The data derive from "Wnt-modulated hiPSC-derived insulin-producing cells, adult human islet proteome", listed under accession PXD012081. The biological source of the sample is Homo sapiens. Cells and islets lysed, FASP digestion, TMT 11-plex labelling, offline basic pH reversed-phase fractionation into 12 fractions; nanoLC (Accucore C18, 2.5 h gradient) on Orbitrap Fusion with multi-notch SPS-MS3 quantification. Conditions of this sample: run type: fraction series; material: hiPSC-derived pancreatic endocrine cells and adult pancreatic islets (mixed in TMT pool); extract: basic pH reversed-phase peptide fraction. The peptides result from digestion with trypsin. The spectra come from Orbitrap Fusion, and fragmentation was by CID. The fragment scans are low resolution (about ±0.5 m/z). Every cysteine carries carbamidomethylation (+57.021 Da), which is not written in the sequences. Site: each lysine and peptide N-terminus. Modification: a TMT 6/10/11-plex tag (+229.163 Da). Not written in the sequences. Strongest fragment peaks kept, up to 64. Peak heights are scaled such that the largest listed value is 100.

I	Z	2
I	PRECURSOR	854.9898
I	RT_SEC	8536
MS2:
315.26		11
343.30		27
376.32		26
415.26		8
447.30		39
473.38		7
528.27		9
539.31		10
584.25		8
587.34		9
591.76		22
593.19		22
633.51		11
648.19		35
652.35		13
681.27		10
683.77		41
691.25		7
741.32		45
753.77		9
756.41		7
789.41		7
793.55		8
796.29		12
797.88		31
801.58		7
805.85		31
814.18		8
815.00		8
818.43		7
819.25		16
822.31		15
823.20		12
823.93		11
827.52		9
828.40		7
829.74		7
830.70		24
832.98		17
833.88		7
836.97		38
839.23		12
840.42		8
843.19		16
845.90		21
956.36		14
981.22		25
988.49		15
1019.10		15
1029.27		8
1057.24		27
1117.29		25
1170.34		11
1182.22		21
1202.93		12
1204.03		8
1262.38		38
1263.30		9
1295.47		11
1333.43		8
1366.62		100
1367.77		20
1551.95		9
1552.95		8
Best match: LPVITCYADAK (confidence 0.99)
Modified residues: only the fixed ones; Elemental formula: C72[13C]8H131N15[15N]2O21S; Calculated monoisotopic mass: 1707.9635 Da; Bonds covered: 8 of 10; Protein's organism: Homo sapiens; Precursor neutral mass: 1707.965 Da; Order not fixed by the main ion series: P2-V3, A8-D9
Peak identities: 315.26 = a1; 343.30 = b1; 376.32 = y1; 447.30 = y2; 539.31 = b3; 633.51 = y4; 652.35 = b4; 683.77 = y10++; 796.29 = y5; 845.90 = precursor-H2O++; 956.36 = y6; 1057.24 = y7; 1170.34 = y8; 1262.38 = b9; 1263.30 = b9 isotope; 1333.43 = b10; 1366.62 = y10; 1367.77 = y10 isotope